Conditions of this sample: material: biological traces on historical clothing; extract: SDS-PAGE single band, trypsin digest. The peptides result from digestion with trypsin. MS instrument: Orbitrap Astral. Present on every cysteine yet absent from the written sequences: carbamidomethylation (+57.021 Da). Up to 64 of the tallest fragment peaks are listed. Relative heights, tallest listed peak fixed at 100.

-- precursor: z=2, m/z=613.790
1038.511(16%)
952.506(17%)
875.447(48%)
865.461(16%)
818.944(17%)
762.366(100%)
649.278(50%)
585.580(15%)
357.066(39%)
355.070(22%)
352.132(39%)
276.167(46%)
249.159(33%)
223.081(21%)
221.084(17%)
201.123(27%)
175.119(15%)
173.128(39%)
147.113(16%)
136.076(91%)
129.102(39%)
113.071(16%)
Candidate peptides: {"GMYLLEEDTR": "high"}
PTMs: none
Elemental formula: C52H83N13O19S
Cleavages seen: 6 of 9
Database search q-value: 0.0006
Marked peaks: y1 (175.12), y2 (276.17), y5 (649.28), y6 (762.37), y7 (875.45), y8 (1038.51), b3 (352.13), Y immonium (136.08)